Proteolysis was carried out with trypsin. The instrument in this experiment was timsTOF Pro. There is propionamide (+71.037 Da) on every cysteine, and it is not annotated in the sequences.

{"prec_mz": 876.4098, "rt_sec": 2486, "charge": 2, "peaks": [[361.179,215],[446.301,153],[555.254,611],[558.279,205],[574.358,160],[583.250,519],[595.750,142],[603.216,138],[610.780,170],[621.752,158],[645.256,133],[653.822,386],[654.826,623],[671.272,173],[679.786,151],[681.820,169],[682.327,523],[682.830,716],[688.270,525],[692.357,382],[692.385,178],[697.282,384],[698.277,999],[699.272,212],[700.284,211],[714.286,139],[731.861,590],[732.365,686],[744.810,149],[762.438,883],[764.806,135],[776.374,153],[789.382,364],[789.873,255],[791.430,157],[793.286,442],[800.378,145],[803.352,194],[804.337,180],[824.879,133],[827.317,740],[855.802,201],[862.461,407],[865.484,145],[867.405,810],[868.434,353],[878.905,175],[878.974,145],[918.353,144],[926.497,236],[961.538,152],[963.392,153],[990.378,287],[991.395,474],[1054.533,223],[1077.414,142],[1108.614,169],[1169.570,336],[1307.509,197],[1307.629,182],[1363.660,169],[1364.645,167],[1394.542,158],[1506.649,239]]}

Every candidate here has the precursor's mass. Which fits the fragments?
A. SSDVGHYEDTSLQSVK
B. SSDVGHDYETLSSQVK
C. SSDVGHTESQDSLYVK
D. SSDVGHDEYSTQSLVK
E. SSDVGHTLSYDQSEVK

(D)
b and y ions matched: 12 for A, 13 for B, 9 for C, 18 for D and 9 for E.

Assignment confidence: 0.99
Identified fragments:
698.277  b7+
762.438  y7+
867.405  p-H2O++
827.317  b8+
682.830  y12++ M+1
732.365  y13++ M+1
555.254  a6+
731.861  y13++
688.270  b13-H2O++
682.327  y12++
583.250  b6+
653.822  y11++
697.282  b13++
789.382  y14++
1169.570  y10+
990.378  b9+
1506.649  b14+
1054.533  y9+
803.352  b15++
1363.660  y12+
574.358  y5+
446.301  y4+
744.810  b14-H2O++
1077.414  b10+
645.256  b12-NH3++